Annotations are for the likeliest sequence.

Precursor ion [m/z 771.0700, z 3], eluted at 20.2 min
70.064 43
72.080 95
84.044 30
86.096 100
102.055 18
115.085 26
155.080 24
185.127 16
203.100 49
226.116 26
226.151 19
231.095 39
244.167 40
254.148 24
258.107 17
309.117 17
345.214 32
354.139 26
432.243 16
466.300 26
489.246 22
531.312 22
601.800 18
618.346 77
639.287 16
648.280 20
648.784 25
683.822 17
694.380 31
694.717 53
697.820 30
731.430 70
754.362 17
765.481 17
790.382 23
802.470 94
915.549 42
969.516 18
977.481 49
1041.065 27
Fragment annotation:
m/z 977.481: y9
m/z 489.246: y9++
m/z 601.800: y11++ +PQ
m/z 1041.065: y20++
m/z 694.380: y20+++
m/z 231.095: b2 +TE
m/z 203.100: a2
m/z 254.148: PGV internal
m/z 466.300: PGVLV internal
m/z 70.064: P immonium
m/z 72.080: V immonium
m/z 84.044: E-H2O immonium
m/z 86.096: L/I immonium
m/z 102.055: E immonium
m/z 694.717: y20+++ 13C
Best match: TEPGVLVSLVNPQPFSGHFSAK
Conf.: 60%
Also possible: none

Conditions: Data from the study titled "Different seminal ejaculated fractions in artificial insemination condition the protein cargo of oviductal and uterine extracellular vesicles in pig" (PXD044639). The sample under study is from Sus scrofa domesticus. Sows were inseminated with one of three cumulative boar ejaculate fractions (F1 sperm-rich fraction; F2 F1 plus intermediate fraction; F3 F2 plus post-sperm-rich fraction) or left non-inseminated as controls, with five sows per group. Six days later, extracellular vesicles were isolated from oviductal and uterine flushings and their protein cargo was profiled. These runs appear to be oviductal samples, with the four groups coded A–D. Sample conditions: strain: Large White x Landrace crossbred sows; time: day 6 after onset of estrus or insemination; method: Agilent 6550 Q-TOF, reversed-phase C18, positive ESI, auto MS/MS. The peptides come from proteins digested with trypsin. These are CID spectra.